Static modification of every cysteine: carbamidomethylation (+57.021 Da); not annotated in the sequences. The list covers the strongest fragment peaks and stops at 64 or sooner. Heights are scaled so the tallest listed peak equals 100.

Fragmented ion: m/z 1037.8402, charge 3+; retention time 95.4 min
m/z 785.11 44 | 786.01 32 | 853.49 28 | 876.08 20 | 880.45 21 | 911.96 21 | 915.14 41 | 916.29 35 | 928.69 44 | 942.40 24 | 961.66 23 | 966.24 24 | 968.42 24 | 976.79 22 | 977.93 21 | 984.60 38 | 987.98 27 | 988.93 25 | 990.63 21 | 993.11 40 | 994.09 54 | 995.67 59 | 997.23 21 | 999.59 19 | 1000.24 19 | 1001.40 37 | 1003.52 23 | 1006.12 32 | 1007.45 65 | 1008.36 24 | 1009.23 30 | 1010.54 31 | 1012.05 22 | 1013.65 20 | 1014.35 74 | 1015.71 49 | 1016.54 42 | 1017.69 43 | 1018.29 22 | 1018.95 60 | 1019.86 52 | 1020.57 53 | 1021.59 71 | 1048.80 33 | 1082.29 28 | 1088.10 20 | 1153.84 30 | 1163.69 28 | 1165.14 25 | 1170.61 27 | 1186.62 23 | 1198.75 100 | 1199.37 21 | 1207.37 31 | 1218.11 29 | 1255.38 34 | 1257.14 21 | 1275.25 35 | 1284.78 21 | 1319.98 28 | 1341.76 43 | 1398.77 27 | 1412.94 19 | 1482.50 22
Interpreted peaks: 915.14 = y9, 1014.35 = y10 +V, 995.67 = y18²⁺, 1198.75 = y22²⁺, 1255.38 = y23²⁺ +I, 1412.94 = y25²⁺ +WE, 993.11 = b17²⁺, 1163.69 = b20²⁺ +LVE, 1207.37 = b21²⁺ +S, 1284.78 = b23²⁺ +GV, 1341.76 = b24²⁺ +I, 1398.77 = b25²⁺ +D, 997.23 = y10-NH3
Assignment: ASEWEIGYNAMVDKFENLVESGVIDPAK
Confidence in the match: 0.99
Modified residues: none; Chemical formula: C139H211N33O46S; Matched intensity: 25%; Bond coverage: 12 of 27; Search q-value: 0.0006; Residues the ladder does not order: A1-E3, W4-E5, G7-A10, M11-N17, G22-V23, P26-K28

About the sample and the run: The protease used was trypsin. Fragmented by CID. Fragment masses are of low resolution, good to about 0.5 m/z.